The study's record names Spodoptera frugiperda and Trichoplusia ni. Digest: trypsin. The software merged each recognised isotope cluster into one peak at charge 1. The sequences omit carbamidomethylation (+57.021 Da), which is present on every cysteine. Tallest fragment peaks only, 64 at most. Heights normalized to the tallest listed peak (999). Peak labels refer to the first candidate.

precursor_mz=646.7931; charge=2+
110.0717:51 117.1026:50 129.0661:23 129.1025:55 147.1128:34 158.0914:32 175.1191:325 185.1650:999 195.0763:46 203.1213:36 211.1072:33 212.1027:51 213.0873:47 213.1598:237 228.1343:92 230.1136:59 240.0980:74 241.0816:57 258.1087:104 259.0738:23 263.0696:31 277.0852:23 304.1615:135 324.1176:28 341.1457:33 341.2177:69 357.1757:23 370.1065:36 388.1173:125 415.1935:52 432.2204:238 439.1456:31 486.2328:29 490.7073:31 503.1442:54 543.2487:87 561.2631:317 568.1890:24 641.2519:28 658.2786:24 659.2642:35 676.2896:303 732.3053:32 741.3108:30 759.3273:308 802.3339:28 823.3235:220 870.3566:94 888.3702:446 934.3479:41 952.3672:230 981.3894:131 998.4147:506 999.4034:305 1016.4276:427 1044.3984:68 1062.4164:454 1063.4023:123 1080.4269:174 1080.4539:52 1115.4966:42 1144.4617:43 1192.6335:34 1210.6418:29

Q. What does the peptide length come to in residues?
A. It contains 10 residues.

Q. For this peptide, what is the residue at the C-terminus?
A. Arginine (R)

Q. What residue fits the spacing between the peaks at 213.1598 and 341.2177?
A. A gap of 128.0579 fits glutamine (Q), residue mass 128.0586.

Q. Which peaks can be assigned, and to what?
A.
158.0914,y1-NH3
175.1191,y1
185.1650,a2
213.1598,b2
228.1343,int VQ
230.1136,int QE-CO
240.0980,int QE-H2O
258.1087,int QE
259.0738,int EM(+15.99)-H2O
263.0696,int M(+15.99)D
277.0852,int EM(+15.99)
304.1615,y2
341.2177,b3
357.1757,int VQE
415.1935,y3-NH3
432.2204,y3
543.2487,y4-H2O
561.2631,y4
658.2786,y5-H2O
659.2642,y5-NH3
676.2896,y5
759.3273,y6-CH4SO
823.3235,y6
888.3702,y7-CH4SO
952.3672,y7
1016.4276,y8-CH4SO
1062.4164,y8-H2O
1063.4023,y8-NH3
1080.4269,y8
1115.4966,y9-CH4SO

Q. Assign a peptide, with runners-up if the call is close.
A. {"LVQEM(+15.99)DEQER": "99%"}